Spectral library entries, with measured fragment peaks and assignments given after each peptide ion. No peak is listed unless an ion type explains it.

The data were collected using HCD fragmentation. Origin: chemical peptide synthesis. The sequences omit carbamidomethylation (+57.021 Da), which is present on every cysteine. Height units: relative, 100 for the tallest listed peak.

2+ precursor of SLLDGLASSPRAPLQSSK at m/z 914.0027
173.129	100 a2
1228.666	85 y12
201.124	82 b2
1157.628	65 y11
983.564	43 y9
1398.772	38 y14
1513.803	37 y15
286.140	36 internal LDG
321.177	32 y3
1070.598	28 y10
699.889	25 y14(2+)
468.246	24 b5-H2O
234.145	23 y2
659.373	21 y6
147.113	18 y1
129.102	16 y1-H2O
1341.751	13 y13
486.257	13 b5
432.210	12 y4-NH3
229.118	11 internal LD
813.945	11 y16(2+)
966.538	11 y9-NH3
1211.646	11 y12-NH3
757.403	10 b8
314.208	9 b3
730.410	9 y7
130.087	9 y1-NH3
449.235	9 y4
1210.651	9 y12-H2O
Estimated confidence: near certain

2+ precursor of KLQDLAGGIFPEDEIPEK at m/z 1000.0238
373.208	100 y3
1043.589	23 b10
956.456	19 y8
227.103	19 internal PE
896.520	18 b9
471.172	14 internal PEDE
1330.654	14 y12
1626.844	14 b15
357.176	12 internal LQD
147.113	11 y1
486.292	11 y4
1401.690	11 y13
584.254	10 internal PEDEI
129.102	10 y1-H2O
1103.524	10 y9
485.273	10 b4
1513.757	9 b14
669.393	9 b6
598.355	8 b5
276.155	7 y2
342.129	7 internal PED
1384.718	6 b13
615.335	6 y5
370.246	5 b3
199.108	5 internal PE-CO
355.199	5 y3-H2O
783.437	5 b8
244.093	5 internal QD
258.144	4 y2-H2O
428.213	4 internal QDLA
1273.634	4 y11
868.525	4 a9
467.260	4 b4-H2O
570.362	4 a5
Estimated confidence: near certain

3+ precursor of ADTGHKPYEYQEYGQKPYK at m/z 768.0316
407.229	100 y3
883.466	88 y7
1012.513	71 y8
136.076	71 immonium Y
610.293	69 b6
720.407	69 y6
129.103	55 y1-H2O
482.197	37 b5
581.766	34 b10(2+)
1123.543	33 y9-NH3
999.459	29 b9
762.358	28 prec-NH3(3+)
710.311	28 b12(2+)
442.237	28 y7(2+)
454.204	28 a5
910.944	27 y14(2+)
535.328	27 y4
233.129	27 internal PY-CO
147.113	27 y1
261.124	25 internal PY
846.895	25 y13(2+)
349.149	24 internal YGQ
187.071	23 b2
562.274	23 y9-NH3(2+)
310.175	23 y2
159.076	22 a2
1162.519	20 b10
994.497	20 y8-H2O
424.231	20 internal TGHK
645.790	19 b11(2+)
292.127	18 internal YQ
762.025	17 prec-H2O(3+)
701.307	17 b12-H2O(2+)
266.159	17 internal HK
Estimated confidence: near certain